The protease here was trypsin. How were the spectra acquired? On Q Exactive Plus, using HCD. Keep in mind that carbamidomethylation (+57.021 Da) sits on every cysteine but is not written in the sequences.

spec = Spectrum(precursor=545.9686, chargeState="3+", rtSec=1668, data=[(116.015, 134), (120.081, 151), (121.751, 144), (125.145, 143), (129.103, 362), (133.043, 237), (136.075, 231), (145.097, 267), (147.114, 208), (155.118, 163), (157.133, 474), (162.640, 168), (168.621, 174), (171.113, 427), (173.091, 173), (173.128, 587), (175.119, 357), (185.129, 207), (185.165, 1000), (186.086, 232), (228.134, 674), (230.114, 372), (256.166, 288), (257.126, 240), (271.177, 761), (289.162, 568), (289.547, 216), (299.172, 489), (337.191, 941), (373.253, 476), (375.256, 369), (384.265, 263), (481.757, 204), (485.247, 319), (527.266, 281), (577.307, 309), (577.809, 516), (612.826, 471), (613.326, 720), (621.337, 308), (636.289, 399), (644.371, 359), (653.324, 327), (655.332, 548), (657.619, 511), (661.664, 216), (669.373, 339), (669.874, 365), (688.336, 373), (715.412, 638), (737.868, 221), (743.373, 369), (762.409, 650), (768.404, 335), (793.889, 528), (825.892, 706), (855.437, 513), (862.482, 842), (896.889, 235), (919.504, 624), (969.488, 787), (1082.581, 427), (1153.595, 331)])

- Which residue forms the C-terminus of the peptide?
  R (arginine).

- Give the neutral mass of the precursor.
  Neutral mass = 3 × (m/z − 1.00728) = 1634.884 Da.

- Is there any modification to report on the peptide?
  No, nothing to report.

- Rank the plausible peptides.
  LGGAIAAINSIQHNTR 99%

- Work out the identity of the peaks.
  171.113	b2
175.119	y1
186.086	internal-GGA
228.134	b3
256.166	internal-AIA
271.177	a4
299.172	b4
485.247	y8++
527.266	y4
577.307	y10++
612.826	y11++
655.332	y5
669.373	y12++
669.874	y12++ isotope
768.404	y6
855.437	y7
969.488	y8
1082.581	y9
1153.595	y10

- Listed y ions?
  y1, y4, y5, y6, y7, y8, y9, y10, y11 and y12.

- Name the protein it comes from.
  Glycosyltransferase 8 domain-containing protein 1 (GLT8D1, Q68CQ7), residues 77 to 92.

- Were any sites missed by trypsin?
  No missed cleavages.

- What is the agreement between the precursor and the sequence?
  Expected m/z 545.9690; deviation -0.8 ppm.